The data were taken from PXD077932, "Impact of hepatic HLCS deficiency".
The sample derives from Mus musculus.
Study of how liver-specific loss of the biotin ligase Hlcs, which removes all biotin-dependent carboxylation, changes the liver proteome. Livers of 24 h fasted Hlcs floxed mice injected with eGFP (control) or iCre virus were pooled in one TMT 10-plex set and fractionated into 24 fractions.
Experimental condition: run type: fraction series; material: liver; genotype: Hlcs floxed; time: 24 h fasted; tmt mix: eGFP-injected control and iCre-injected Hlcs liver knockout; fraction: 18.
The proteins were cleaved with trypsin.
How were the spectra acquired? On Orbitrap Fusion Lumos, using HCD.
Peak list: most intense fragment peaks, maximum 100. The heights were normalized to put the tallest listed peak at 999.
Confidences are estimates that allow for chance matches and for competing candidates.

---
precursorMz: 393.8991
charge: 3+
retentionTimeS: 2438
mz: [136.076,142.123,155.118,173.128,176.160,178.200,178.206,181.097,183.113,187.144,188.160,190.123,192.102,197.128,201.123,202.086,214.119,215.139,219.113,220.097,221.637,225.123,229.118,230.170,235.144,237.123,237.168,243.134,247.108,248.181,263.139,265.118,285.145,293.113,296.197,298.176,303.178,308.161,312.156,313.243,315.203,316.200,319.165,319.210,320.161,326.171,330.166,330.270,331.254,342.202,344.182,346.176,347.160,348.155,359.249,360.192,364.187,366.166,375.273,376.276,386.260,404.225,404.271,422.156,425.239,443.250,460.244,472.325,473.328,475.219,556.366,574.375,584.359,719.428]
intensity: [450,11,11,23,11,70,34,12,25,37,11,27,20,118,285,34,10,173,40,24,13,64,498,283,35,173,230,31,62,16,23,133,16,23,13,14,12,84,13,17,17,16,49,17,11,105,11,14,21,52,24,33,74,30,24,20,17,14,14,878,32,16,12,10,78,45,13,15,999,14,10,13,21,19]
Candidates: {"VEITYTPK(tmt)": "99%"}
Monoisotopic mass: 1178.6750 Da | Matched intensity: 82% | Protein match: Isocitrate dehydrogenase [NADP] cytoplasmic (Idh1, O88844) | Order not fixed by the main ion series: V1-E2
What each peak is:
376.276	y1
473.328	y2
237.168	y2++
574.375	y3
229.118	b2
342.202	b3
443.250	b4
359.249	y1-NH3
556.366	y3-H2O
719.428	y4-H2O
425.239	b4-H2O
201.123	a2
187.144	int(IT-CO)
197.128	int(IT-H2O)
215.139	int(IT)
225.123	int(EI-H2O)
237.123	int(TY-CO)
243.134	int(EI)
247.108	int(TY-H2O)
265.118	int(TY)
326.171	int(EIT-H2O)
344.182	int(EIT)
348.155	int(TYT-H2O)
366.166	int(TYT)
136.076	imm(Y)
230.170	cleaved tag